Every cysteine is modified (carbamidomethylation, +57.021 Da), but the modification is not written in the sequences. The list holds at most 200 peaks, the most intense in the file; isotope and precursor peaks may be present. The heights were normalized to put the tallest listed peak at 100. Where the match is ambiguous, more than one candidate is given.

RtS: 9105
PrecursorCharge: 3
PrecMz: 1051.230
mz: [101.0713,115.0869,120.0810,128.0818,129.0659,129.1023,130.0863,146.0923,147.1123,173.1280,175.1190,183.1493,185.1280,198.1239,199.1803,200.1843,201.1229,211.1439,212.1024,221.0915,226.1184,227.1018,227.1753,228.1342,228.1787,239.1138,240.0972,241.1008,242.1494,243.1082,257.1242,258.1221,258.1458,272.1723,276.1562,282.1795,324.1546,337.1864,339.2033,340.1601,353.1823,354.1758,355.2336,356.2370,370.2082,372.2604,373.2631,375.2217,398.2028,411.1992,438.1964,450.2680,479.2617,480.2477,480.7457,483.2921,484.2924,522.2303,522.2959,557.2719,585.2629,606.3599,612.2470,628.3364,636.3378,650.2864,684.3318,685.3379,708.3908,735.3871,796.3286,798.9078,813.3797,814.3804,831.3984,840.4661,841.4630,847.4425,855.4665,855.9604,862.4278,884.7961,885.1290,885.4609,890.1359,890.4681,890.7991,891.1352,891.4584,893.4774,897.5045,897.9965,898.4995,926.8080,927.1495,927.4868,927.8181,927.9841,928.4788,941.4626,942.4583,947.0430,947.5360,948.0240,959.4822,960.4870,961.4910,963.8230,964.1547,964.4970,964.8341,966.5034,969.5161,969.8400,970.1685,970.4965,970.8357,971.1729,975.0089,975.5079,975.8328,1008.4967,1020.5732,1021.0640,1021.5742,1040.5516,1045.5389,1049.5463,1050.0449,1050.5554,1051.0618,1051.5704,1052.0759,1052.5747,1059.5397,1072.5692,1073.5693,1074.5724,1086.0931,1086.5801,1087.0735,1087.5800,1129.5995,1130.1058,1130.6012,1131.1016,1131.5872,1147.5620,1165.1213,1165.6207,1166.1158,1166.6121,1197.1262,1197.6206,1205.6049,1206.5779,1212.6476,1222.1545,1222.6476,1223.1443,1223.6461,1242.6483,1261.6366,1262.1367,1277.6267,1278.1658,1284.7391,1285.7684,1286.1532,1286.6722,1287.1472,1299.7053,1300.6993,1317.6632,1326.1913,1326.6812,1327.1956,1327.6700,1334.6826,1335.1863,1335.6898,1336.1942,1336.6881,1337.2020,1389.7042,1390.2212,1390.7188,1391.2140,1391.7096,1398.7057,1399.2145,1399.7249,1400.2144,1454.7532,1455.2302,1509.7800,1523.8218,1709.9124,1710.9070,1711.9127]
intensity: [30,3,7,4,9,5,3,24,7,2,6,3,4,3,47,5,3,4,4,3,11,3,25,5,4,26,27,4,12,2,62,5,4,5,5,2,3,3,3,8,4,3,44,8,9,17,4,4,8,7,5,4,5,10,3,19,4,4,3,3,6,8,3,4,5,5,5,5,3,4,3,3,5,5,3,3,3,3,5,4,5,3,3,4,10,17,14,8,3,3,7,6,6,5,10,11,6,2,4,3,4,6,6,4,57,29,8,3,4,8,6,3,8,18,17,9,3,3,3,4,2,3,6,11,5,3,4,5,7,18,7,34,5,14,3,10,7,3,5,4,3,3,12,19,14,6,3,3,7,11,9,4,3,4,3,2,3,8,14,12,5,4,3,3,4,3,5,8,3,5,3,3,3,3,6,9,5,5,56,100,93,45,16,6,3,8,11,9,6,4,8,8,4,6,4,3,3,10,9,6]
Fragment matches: {"147.1123": "y1+", "276.1562": "y2+", "375.2217": "y3+", "522.2959": "y4+", "636.3378": "y5+", "862.4278": "y7+", "959.4822": "y8+", "480.2477": "y8++", "1072.5692": "y9+", "1242.6483": "y11+", "1523.8218": "y14+", "840.4661": "y15++", "897.5045": "y16++", "947.0430": "y17++", "1020.5732": "y18++", "1086.0931": "y19++", "1129.5995": "y20++", "1165.1213": "y21++", "1222.1545": "y22++", "1286.1532": "y23++", "1334.6826": "y24++", "1398.7057": "y25++", "975.5079": "y26+++", "227.1753": "b2+", "355.2336": "b3+", "483.2921": "b4+", "708.3908": "b6+", "893.4774": "b8+", "129.1023": "y1-H2O+", "130.0863": "y1-NH3+", "258.1458": "y2-H2O+", "941.4626": "y8-H2O+", "942.4583": "y8-NH3+", "1326.1913": "y24-NH3++", "1389.7042": "y25-H2O++", "1390.2212": "y25-NH3++", "975.0089": "b18-NH3++", "199.1803": "a2+", "242.1494": "int ALG", "282.1795": "int PAL", "324.1546": "int PPE", "339.2033": "int PALG", "340.1601": "int PQN", "354.1758": "int QQP", "370.2082": "int IQQ", "411.1992": "int PQNA", "438.1964": "int PPEN", "585.2629": "int PPENF", "684.3318": "int PPENFV", "101.0713": "immonium Q", "120.0810": "immonium F", "200.1843": "a2+ iso1", "228.1787": "b2+ iso1", "356.2370": "b3+ iso1", "480.7457": "y8++ iso1", "484.2924": "b4+ iso1", "685.3379": "int PPENFV iso1", "960.4870": "y8+ iso1", "961.4910": "y8+ iso2", "1073.5693": "y9+ iso1", "1074.5724": "y9+ iso2", "1130.1058": "y20++ iso1", "1130.6012": "y20++ iso2", "1131.1016": "y20++ iso3", "1165.6207": "y21++ iso1", "1166.1158": "y21++ iso2", "1166.6121": "y21++ iso3", "1222.6476": "y22++ iso1", "1223.1443": "y22++ iso2", "1223.6461": "y22++ iso3", "1335.1863": "y24++ iso1", "1335.6898": "y24++ iso2", "1336.1942": "y24++ iso3", "1390.7188": "y25-NH3++ iso1", "1391.2140": "y25-NH3++ iso2", "1391.7096": "y25-NH3++ iso3", "1399.2145": "y25++ iso1", "1399.7249": "y25++ iso2", "1400.2144": "y25++ iso3"}
Match: LIQQPQNASMFVNRPALGILPPENFVEK with an M+1 precursor (0.75); alternatively LIQQPQN[Deamidated]ASMFVNRPALGILPPENFVEK (0.10); alternatively something else (0.15)

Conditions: Source organism: Homo sapiens. Sample conditions: material: prostate tissue, FFPE radical prostatectomy; method: Super-SILAC spike-in standard, Q Exactive; extract: whole cell protein extract, FASP digest, SAX fractionation. Protein digestion was performed with trypsin. The technique used to fragment the peptides was HCD.